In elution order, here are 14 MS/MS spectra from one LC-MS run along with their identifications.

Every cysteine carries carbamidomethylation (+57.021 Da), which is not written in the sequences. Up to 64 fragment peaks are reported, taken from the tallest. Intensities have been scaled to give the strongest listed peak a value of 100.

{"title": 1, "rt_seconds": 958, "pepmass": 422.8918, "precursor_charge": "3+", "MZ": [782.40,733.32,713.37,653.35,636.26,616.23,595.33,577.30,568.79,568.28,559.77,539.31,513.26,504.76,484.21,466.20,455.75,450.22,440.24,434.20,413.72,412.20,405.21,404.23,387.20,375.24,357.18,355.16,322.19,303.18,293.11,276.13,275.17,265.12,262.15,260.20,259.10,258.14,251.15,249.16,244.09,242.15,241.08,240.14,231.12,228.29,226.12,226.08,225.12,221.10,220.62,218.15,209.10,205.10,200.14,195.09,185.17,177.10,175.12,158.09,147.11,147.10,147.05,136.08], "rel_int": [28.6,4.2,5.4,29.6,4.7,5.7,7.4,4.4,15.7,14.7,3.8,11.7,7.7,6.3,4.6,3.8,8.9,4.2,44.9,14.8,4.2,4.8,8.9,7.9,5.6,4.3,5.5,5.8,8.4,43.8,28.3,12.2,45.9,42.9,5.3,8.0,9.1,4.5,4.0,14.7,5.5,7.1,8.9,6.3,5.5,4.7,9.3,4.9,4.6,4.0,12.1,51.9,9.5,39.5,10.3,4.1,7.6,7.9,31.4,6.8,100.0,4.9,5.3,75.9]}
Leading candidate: LQDKENVHGAR 99%
Chemical formula: C52H87N19O18; Source protein: ubiquitinyl hydrolase 1 (101740742, A0A8R2AWA1); Protein positions: 112-122; Residues whose order the peaks leave open: L1-Q2, G9-A10
Fragment ions: y1 175.12, y3 303.18, y4 440.24, y4 2+ 220.62, y5 539.31, y6 653.35, y7 782.40, y8 2+ 455.75, y9 2+ 513.26, b2 242.15, b3 357.18, y1-NH3 158.09, b2-NH3 225.12

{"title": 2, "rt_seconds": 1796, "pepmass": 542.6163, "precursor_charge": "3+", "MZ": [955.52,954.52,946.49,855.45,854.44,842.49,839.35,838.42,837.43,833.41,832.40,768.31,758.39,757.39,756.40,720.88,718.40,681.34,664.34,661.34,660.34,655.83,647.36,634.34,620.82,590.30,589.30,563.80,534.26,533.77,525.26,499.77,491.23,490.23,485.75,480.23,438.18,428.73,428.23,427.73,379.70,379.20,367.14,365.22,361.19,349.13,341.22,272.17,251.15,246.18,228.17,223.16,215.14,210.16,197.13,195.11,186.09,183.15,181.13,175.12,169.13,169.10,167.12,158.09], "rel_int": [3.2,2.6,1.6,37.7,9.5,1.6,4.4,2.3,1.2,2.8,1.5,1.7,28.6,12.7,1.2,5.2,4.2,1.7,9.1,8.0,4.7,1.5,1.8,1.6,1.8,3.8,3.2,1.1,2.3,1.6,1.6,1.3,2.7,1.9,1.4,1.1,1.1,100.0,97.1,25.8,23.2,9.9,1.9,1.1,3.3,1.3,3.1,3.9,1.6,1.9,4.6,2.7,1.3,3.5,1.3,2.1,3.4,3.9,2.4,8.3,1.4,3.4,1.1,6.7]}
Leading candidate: NALSNQAHRPQYAR 90%
Chemical formula: C68H108N26O21; Residues whose order the peaks leave open: A7-R9, P10-A13
Fragment ions: y1 175.12, y5 634.34, y8 2+ 499.77, y9 2+ 563.80, y10 2+ 620.82, y11 2+ 664.34, y12 2+ 720.88, y13 2+ 756.40, b2 186.09, y11-NH3 2+ 655.83, b7-H2O 681.34, a2 158.09
Likely co-fragmented peptide: KVPPAVEGER (2+, m/z 541.31): b2 228.17, y3 361.19, y4 490.23, y5 589.30, y6 660.34, y7 757.39, y8 854.44

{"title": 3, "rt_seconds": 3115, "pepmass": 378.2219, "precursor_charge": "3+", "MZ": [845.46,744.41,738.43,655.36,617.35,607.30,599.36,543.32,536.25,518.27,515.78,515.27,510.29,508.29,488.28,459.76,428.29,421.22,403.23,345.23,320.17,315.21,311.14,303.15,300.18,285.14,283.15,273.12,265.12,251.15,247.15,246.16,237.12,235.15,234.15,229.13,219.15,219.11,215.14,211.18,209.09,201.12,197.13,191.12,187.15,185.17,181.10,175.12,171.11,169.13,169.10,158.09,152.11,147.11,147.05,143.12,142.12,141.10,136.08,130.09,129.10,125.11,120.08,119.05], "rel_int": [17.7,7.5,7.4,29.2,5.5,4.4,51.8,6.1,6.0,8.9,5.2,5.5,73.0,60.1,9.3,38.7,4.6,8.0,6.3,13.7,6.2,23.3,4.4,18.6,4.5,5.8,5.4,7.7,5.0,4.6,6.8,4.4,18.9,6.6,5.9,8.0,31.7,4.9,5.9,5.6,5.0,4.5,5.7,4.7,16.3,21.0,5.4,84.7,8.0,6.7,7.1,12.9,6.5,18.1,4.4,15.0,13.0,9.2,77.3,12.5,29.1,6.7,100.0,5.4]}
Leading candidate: LTYRPVIDR 98%
Chemical formula: C51H85N15O14; Source protein: Succinate dehydrogenase [ubiquinone] flavoprotein subunit, mitochondrial (101735811, A0A8R1WKJ3); Protein positions: 630-638; Residues whose order the peaks leave open: Y3-R4, P5-V6, I7-D8
Fragment ions: y1 175.12, y3 403.23, y5 599.36, y5 2+ 300.18, y7 2+ 459.76, y8 2+ 510.29, b2 215.14, y1-NH3 158.09, y2-NH3 273.12, y6-NH3 738.43, b2-H2O 197.13, a2 187.15, imm(Y) 136.08

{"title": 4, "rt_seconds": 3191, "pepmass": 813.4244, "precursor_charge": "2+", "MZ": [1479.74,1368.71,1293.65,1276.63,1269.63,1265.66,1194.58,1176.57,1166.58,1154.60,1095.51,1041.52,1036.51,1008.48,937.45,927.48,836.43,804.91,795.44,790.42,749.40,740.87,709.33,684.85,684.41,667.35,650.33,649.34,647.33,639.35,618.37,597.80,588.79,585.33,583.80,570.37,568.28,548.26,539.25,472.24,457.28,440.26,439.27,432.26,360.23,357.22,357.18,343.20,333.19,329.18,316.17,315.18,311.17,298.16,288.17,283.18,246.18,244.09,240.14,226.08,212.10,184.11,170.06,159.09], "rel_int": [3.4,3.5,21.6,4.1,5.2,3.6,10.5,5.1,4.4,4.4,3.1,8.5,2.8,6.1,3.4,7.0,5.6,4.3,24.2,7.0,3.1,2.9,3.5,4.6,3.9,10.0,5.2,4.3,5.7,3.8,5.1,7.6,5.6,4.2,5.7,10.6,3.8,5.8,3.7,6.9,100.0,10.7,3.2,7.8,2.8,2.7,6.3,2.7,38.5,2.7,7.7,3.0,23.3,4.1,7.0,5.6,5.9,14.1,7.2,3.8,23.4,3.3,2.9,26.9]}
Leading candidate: KEVDINHGDSVVWK 99%
Chemical formula: C72H112N20O23; Source protein: Egg-specific protein (693022, Q17219); Protein positions: 119-132; Residues whose order the peaks leave open: K1-E2, G8-D9
Fragment ions: y2 333.19, y3 432.26, y5 618.37, y7 790.42, y8 927.48, y9 1041.52, y10 1154.60, y11 1269.63, y12 1368.71, y12 2+ 684.85, b3 357.22, b4 472.24, b5 585.33, b7 836.43, b9 1008.48, b10 1095.51, b10 2+ 548.26, b11 1194.58, b11 2+ 597.80, b12 1293.65, b12 2+ 647.33, b13 1479.74, y2-H2O 315.18, y2-NH3 316.17, b2-H2O 240.14, b10-H2O 2+ 539.25, b11-H2O 1176.57, b11-H2O 2+ 588.79, b12-NH3 1276.63, a11 1166.58, a12 1265.66, precursor-NH3 2+ 804.91, imm(W) 159.09

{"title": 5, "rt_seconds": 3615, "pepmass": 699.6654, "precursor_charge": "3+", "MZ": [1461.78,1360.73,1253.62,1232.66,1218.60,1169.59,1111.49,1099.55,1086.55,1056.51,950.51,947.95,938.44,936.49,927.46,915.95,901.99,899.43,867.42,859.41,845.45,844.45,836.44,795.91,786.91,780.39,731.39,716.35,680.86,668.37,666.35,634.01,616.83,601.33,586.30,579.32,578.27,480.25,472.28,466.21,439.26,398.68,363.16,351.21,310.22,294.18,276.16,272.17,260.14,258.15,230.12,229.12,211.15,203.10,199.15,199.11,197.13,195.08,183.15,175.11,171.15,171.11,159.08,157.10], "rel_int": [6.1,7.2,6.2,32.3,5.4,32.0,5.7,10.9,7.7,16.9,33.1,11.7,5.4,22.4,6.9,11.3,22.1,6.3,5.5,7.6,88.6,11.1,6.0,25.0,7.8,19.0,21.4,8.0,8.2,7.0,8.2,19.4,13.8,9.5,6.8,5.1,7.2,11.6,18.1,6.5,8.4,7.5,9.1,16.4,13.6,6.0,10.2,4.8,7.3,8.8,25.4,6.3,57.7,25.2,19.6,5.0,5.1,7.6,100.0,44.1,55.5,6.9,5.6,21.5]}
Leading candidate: TTPTQNHM(ox)AYGVNSVEGFK 99%
Chemical formula: C90H137N25O31S; Source protein: 30K protein 4 (101747018, H9B437); Protein positions: 175-193; Residues whose order the peaks leave open: T4-A9, G11-V12, F18-K19
Fragment ions: y2 294.18, y3 351.21, y4 480.25, y5 579.32, y6 666.35, y7 780.39, y9 936.49, y10 1099.55, y16 2+ 899.43, y17 2+ 947.95, b2 203.10, y12-CH4SO 1253.62, y16-CH4SO 2+ 867.42, y17-CH4SO 2+ 915.95, a2 175.11
Likely co-fragmented peptide: VVPIVETGAPYKKDEPVEK (3+, m/z 700.06): b2 199.15, y2 276.16, y4 472.28, y5 601.33, y6 716.35, y7 844.45, y10 1232.66, y12 1360.73, y13 1461.78

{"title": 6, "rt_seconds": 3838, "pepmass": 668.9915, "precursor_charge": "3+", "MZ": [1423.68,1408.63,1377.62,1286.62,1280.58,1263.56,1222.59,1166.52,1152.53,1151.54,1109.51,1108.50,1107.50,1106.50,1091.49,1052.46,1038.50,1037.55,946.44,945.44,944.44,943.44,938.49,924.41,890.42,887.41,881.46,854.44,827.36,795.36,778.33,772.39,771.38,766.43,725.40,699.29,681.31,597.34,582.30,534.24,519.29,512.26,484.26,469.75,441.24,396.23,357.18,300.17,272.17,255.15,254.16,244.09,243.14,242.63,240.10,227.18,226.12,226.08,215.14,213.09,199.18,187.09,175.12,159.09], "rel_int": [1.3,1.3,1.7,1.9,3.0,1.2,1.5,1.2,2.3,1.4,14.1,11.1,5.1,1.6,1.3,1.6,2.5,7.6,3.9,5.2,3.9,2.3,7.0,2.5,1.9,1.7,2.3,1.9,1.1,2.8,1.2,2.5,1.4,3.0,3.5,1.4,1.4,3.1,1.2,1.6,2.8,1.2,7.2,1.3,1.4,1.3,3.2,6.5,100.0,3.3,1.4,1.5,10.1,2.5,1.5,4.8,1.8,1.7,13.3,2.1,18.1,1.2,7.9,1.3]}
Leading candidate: LENPQHGNFNEQLPDPR 99%
Chemical formula: C86H129N27O29; Residues whose order the peaks leave open: P4-Q5, G7-N8, F9-N10, P14-D15
Fragment ions: y1 175.12, y2 272.17, y4 484.26, y4 2+ 242.63, y5 597.34, y6 725.40, y7 854.44, y11 1286.62, y12 1423.68, y16 2+ 946.44, b2 243.14, b3 357.18, b8 890.42, b10 1151.54, b11 1280.58, b12 1408.63, y2-H2O 254.16, y2-NH3 255.15, b11-NH3 1263.56, a2 215.14, internal PD 213.09, internal EN-H2O 226.08, internal PQ 226.12, internal EN 244.09, internal PQHGN 534.24, internal PQHGNF 681.31

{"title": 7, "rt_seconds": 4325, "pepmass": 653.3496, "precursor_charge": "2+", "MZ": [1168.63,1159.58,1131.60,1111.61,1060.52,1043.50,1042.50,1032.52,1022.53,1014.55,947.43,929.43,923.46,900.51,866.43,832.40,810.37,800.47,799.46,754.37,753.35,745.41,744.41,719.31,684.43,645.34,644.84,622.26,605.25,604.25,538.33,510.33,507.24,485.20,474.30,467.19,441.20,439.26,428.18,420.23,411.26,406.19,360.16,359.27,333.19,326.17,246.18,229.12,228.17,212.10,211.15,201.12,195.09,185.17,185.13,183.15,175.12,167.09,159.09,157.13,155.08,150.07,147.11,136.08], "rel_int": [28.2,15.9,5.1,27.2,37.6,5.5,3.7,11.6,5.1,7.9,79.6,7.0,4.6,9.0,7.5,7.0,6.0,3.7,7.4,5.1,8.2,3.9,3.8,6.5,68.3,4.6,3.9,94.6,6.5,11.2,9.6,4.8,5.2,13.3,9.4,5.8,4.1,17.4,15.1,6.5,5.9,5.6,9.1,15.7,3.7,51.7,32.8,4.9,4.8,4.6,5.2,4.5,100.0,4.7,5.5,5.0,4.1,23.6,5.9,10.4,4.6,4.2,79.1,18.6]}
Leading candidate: HGPNTDPLDLVK 99%
Chemical formula: C57H92N16O19; Source protein: Glutathione peroxidase (gpx, Q4H1F9); Protein positions: 182-193; Residues whose order the peaks leave open: none
Fragment ions: y1 147.11, y2 246.18, y3 359.27, y4 474.30, y6 684.43, y7 799.46, y8 900.51, y9 1014.55, y10 1111.61, y11 1168.63, b2 195.09, b4 406.19, b5 507.24, b6 622.26, b7 719.31, b7 2+ 360.16, b8 832.40, b9 947.43, b10 1060.52, b11 1159.58, y2-H2O 228.17, b6-H2O 604.25, b9-H2O 929.43, b10-H2O 1042.50, a2 167.09, a10 1032.52, precursor-NH3 2+ 644.84, internal GP 155.08, internal PL-CO 183.15, internal LD-CO 201.12, internal PL 211.15, internal PN 212.10, internal LD 229.12, internal DPL 326.17, internal PNTD 428.18, internal PLDL 439.26, internal DPLD 441.20, internal PLDLV 538.33, precursor-NH3 2+ 13C 645.34

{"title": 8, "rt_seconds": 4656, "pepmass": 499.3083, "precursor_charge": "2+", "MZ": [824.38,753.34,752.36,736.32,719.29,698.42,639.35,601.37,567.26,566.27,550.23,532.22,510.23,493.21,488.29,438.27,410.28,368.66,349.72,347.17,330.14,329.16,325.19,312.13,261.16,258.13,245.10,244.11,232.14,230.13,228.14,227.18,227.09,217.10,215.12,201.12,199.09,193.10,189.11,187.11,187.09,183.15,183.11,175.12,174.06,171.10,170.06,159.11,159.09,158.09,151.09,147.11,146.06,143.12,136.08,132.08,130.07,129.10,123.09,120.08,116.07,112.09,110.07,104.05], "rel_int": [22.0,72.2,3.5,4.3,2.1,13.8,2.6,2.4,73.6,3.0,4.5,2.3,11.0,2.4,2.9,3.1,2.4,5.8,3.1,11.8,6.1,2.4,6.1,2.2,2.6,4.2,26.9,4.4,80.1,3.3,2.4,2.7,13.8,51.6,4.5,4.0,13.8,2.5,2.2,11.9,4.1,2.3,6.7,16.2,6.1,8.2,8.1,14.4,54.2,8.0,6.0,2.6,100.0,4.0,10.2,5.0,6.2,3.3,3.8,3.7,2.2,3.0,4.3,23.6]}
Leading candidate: SVIPLNINK 90%
Chemical formula: C45H80N12O13; Source protein: Tumor suppressor candidate 3 (A0A8R2M0A9); Protein positions: 42-50; Residues whose order the peaks leave open: S1-V2, N6-I7
Fragment ions: y1 147.11, y2 261.16, y4 488.29, y5 601.37, y6 698.42, y6 2+ 349.72, b2 187.11, y1-H2O 129.10, a2 159.11

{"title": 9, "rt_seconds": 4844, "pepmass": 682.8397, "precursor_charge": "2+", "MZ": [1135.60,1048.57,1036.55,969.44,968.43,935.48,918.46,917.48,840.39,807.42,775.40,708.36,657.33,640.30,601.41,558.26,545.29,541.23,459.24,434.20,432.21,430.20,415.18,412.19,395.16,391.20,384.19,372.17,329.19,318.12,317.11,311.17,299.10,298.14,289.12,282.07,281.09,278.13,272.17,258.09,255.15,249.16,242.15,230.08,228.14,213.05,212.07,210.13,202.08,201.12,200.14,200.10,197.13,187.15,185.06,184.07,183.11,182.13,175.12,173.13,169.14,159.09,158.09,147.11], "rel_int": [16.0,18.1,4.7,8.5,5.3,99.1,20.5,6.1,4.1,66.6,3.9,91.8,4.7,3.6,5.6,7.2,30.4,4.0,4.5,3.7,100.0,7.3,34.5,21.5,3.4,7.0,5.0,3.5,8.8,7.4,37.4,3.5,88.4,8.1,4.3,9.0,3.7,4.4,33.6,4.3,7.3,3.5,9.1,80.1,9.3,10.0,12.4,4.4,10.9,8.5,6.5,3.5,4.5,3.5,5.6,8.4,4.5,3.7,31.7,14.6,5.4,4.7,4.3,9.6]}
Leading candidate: NDSIQVYIPCR 98%
Chemical formula: C58H93N17O19S; Source protein: 1,4-alpha-glucan branching enzyme (A0A8R2GAR6); Protein positions: 666-676; Residues whose order the peaks leave open: N1-D2, P9-C10
Fragment ions: y1 175.12, y3 432.21, y4 545.29, y5 708.36, y6 807.42, y7 935.48, y8 1048.57, y9 1135.60, b2 230.08, b3 317.11, b4 430.20, b5 558.26, b6 657.33, y1-NH3 158.09, y3-NH3 415.18, y7-NH3 918.46, b2-H2O 212.07, b2-NH3 213.05, b3-H2O 299.10, b4-H2O 412.19, b5-NH3 541.23, b6-NH3 640.30, a2 202.08, a3 289.12, internal SI-CO 173.13, internal SI-H2O 183.11, internal QV-CO 200.14, internal SI 201.12, internal QV 228.14, internal IQ 242.15, internal PC 258.09, internal SIQ-H2O 311.17, internal SIQ 329.19, internal QVY 391.20

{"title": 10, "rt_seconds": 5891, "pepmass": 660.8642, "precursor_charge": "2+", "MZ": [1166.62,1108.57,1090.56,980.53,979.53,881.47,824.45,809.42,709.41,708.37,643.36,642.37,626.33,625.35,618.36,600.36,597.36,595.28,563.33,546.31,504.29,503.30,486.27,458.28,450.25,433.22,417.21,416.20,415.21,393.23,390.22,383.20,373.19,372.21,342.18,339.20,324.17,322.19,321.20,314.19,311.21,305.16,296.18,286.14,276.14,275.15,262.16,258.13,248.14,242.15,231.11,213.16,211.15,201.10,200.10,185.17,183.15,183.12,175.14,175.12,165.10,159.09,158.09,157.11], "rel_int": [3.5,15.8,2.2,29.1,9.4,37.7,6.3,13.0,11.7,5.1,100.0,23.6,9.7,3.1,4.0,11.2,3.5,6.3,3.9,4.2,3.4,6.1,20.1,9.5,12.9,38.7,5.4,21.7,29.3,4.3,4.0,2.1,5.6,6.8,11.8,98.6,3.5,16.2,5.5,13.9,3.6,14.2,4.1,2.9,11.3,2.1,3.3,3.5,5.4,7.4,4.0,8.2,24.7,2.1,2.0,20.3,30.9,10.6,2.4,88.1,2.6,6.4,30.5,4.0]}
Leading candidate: IVEGLTISDFAR 98%
Chemical formula: C59H97N15O19; Source protein: Malate dehydrogenase (692952, A0A8R2C7F7); Protein positions: 320-331; Residues whose order the peaks leave open: I1-V2, G4-L5, S8-D9, F10-A11
Fragment ions: y1 175.12, y3 393.23, y5 595.28, y6 708.37, y7 809.42, y9 979.53, y10 1108.57, b2 213.16, y1-H2O 157.11, y1-NH3 158.09, y10-H2O 1090.56, a2 185.17, internal VEG 286.14

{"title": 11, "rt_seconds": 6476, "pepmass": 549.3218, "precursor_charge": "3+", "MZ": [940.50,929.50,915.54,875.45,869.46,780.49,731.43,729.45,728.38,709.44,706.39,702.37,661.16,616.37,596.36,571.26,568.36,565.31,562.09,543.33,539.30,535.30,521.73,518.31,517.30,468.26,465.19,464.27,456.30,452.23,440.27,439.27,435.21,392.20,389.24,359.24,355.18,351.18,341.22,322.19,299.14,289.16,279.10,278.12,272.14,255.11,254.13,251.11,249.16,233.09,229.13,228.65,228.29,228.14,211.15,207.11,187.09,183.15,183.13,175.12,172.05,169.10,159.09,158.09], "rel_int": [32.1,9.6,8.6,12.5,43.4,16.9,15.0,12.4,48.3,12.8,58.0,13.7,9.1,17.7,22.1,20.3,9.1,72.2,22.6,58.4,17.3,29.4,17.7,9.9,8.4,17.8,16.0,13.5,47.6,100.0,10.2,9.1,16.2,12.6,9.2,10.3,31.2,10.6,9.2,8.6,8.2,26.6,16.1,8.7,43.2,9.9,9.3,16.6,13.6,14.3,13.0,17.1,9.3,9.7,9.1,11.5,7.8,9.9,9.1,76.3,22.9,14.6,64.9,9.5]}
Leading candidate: NVHLAPVWLVQLEK 90%
Chemical formula: C78H124N20O19; Residues whose order the peaks leave open: N1-H3, P6-V7, L12-K14
Fragment ions: y3 389.24, y4 517.30, y5 616.37, y6 729.45, y7 915.54, b3 351.18, b4 464.27, b5 535.30, b7 731.43, precursor-H2O 3+ 543.33, imm(W) 159.09

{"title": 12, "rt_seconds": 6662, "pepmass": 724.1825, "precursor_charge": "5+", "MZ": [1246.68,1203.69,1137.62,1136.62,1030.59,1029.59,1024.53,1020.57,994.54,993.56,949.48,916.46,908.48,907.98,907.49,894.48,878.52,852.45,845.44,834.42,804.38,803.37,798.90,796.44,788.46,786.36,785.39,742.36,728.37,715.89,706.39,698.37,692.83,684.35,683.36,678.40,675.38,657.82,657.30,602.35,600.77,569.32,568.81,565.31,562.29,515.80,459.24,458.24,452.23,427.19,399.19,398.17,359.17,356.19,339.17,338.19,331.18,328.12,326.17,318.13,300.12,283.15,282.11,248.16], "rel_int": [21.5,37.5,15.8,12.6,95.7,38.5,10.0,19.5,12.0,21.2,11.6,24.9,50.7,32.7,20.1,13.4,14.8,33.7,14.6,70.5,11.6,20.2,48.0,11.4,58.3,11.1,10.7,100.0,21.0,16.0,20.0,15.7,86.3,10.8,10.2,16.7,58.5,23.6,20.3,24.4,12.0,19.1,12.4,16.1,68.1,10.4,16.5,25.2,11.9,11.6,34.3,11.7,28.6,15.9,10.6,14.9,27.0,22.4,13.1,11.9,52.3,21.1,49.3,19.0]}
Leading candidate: CLHLEHSEHGLAVIAFVPGGFVGSSNILLGQETK 90%
Chemical formula: C162H254N44O48S; Source protein: Short-chain dehydrogenase/reductase (BmSDR1, D4Q9I1); Protein positions: 175-208; Residues whose order the peaks leave open: C1-G10, F16-V17, P18-V22, G23-I27, G30-E32, T33-K34
Fragment ions: y2 248.16, y5 562.29, y6 675.38, y6 2+ 338.19, y7 788.46, y12 1246.68, y17 2+ 852.45, b10 2+ 600.77, b11 2+ 657.30, b12 2+ 692.83, b13 2+ 742.36, b14 2+ 798.90, b15 2+ 834.42, internal PGGFV 458.24

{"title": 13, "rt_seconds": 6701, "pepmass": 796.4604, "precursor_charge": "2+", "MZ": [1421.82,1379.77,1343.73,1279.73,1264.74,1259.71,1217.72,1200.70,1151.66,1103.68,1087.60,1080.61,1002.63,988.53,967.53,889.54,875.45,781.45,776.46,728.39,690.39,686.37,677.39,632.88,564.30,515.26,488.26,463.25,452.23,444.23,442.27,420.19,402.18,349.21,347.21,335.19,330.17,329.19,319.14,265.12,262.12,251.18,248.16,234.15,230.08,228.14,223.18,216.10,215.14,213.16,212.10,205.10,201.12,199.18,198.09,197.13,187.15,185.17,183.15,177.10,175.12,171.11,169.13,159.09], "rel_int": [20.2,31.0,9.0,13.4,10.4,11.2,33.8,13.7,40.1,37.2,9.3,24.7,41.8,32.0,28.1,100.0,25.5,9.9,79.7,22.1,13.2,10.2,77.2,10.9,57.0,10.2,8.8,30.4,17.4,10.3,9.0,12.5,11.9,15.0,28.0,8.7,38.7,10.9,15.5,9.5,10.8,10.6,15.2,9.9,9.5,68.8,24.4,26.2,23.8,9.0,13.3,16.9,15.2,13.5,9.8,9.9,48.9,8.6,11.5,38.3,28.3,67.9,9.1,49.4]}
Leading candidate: AVGFNTLLVLTNTTK 99%
Chemical formula: C72H122N18O22; Residues whose order the peaks leave open: A1-V2, T14-K15
Fragment ions: y2 248.16, y3 349.21, y4 463.25, y5 564.30, y6 677.39, y7 776.46, y8 889.54, y9 1002.63, y10 1103.68, y11 1217.72, y13 1421.82, b2 171.11, b3 228.14, y11-NH3 1200.70, internal GF-CO 177.10, internal LV-CO 185.17, internal TL-CO 187.15, internal TL-H2O 197.13, internal NT-H2O 198.09, internal GF 205.10, internal LV 213.16, internal TL 215.14, internal NT 216.10, internal FN 262.12, internal GFN 319.14, internal GFNT 420.19, internal NTLL 442.27

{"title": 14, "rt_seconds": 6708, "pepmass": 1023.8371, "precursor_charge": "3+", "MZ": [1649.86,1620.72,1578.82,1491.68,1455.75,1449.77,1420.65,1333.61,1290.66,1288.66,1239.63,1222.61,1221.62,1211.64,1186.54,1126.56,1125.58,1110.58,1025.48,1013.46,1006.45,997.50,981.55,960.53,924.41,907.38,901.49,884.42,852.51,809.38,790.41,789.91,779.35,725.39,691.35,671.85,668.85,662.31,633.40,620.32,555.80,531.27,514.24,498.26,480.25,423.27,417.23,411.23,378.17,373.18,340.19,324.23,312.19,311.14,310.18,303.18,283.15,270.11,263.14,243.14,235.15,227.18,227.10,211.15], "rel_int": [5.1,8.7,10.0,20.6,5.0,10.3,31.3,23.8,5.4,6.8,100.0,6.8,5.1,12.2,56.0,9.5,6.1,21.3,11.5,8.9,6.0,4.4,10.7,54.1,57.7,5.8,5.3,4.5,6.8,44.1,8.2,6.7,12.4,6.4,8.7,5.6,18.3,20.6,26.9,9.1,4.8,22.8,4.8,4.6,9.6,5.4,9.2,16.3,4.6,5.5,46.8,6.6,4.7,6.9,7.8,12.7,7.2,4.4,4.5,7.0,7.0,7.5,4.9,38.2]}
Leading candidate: KYNLGDPIAGNFYEAQYDDYVPILYK 90%
Chemical formula: C145H205N31O43; Source protein: Phosphatidylethanolamine-binding protein (100101169, A0A8R2GD81); Protein positions: 182-207; Residues whose order the peaks leave open: K1-D6, P7-I8, A9-F12, Y13-Q16, D18-V21, P22-I23, Y25-K26
Fragment ions: y2 310.18, y3 423.27, y5 633.40, y9 1125.58, y10 1288.66, b6 691.35, b8 901.49, b12 1290.66, b11-NH3 1126.56

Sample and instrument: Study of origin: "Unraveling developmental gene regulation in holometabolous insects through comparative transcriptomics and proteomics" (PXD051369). The sample analysed here came from Bombyx mori. Conditions of this sample: material: whole animal; time: egg, freshly laid (white); stage: egg. The protease used was trypsin. The peptide ions were fragmented by HCD; the mass spectrometer was Orbitrap Exploris 480.